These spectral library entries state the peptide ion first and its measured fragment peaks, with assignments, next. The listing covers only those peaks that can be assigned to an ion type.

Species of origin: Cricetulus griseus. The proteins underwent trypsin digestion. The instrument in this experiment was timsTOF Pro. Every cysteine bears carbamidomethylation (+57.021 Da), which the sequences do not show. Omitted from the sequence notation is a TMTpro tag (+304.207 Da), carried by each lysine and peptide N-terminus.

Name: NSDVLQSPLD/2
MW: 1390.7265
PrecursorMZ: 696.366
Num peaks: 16
247.129 3 y2
298.174 2 int(SPL)
326.174 4 y3-H2O
344.183 19 y3
419.261 5 b1
431.217 7 y4
621.315 68 b3
692.390 9 a4
720.383 100 b4
805.469 8 a5
833.469 74 b5
933.533 2 a6
961.524 26 b6
1020.571 2 a7
1030.552 5 b7-H2O
1048.558 20 b7
Conf.: 99%